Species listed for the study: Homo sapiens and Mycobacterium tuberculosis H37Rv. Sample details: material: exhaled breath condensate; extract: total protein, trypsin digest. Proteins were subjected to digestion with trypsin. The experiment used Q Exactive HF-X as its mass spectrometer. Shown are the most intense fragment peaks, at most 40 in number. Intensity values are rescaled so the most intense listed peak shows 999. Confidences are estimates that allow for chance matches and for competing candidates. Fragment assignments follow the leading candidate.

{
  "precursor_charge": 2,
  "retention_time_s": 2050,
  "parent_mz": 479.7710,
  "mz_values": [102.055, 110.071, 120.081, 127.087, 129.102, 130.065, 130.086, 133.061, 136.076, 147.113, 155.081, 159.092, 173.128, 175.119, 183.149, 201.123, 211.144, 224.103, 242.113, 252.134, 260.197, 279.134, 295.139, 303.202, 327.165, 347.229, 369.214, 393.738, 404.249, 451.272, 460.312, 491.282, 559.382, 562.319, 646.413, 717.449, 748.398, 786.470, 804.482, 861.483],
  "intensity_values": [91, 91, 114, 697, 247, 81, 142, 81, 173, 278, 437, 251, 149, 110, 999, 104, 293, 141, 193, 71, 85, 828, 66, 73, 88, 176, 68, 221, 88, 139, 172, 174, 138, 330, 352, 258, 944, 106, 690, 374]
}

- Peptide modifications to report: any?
  Negative.

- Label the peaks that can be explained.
  129.102 y1-H2O | 130.086 y1-NH3 | 147.113 y1 | 159.092 immonium W | 183.149 a2 | 211.144 b2 | 303.202 y3 | 404.249 y4 | 491.282 y5 | 562.319 y6 | 748.398 y7 | 861.483 y8

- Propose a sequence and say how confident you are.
    PLWASTGVK, 0.99

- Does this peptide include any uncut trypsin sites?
  It has none.